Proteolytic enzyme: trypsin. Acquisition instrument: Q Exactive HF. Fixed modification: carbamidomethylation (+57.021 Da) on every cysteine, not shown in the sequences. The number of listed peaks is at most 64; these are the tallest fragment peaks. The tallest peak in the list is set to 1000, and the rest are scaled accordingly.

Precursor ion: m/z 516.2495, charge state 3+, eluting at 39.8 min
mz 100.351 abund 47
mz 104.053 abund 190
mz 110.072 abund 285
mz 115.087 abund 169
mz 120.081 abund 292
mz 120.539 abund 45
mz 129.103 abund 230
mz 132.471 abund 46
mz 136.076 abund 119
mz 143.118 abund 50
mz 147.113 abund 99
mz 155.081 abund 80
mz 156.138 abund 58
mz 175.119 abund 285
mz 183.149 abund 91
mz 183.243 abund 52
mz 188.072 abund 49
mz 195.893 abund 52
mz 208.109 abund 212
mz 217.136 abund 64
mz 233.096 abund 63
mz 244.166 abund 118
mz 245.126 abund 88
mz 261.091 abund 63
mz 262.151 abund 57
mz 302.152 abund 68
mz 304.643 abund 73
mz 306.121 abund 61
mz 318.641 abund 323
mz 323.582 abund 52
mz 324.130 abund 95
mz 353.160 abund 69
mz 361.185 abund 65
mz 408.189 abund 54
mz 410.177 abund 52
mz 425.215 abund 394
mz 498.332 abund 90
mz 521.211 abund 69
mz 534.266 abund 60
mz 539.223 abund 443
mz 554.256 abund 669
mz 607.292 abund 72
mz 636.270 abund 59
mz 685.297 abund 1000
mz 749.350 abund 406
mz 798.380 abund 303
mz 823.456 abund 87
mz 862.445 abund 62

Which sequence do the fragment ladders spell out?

The neutral mass calculated from the precursor m/z 516.2495 and charge 3+ is 1545.727 Da.

Reading the y ions from the C-terminus, with water plus a proton (19.018) as the start:
y1 175.119: +156.101 = R
y2 262.151: +87.032 = S
y3 425.215: +163.064 = Y
y4 554.256: +129.041 = E
y5 685.297: +131.041 = M
y6 798.380: +113.083 = L/I
From the end of the y ladder to the whole peptide (MH+): 748.35 = a stretch of undetermined residues

The b series goes from the N-terminus, and its starting value is a proton (1.007):
b ion 353.160: +352.153 = a stretch of undetermined residues
b ion 410.177: +57.017 = G
b ion 539.223: +129.046 = E
b ion 636.270: +97.047 = P
b ion 749.350: +113.080 = L/I
b ion 862.445: +113.095 = L/I

Putting the steps together: {352.153}GEPLLMEYSR. This is not a full sequence. Read L as L or I.

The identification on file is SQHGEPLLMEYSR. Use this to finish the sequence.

352.153 = SQH (calculated 352.150)
Its calculated mass is 1545.725 Da, and the precursor gives 1545.727.

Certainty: 99%
Peak labels:
mz,ion
104.053,immonium M
110.072,immonium H
136.076,immonium Y
175.119,y(1)
233.096,internal-ME-CO
245.126,y(2)-NH3
261.091,internal-ME
262.151,y(2)
306.121,internal-HGE-H2O
318.641,b(6)^2
324.130,internal-HGE
353.160,b(3)
408.189,y(3)-NH3
410.177,b(4)
425.215,y(3)
521.211,b(5)-H2O
539.223,b(5)
554.256,y(4)
636.270,b(6)
685.297,y(5)
749.350,b(7)
798.380,y(6)
862.445,b(8)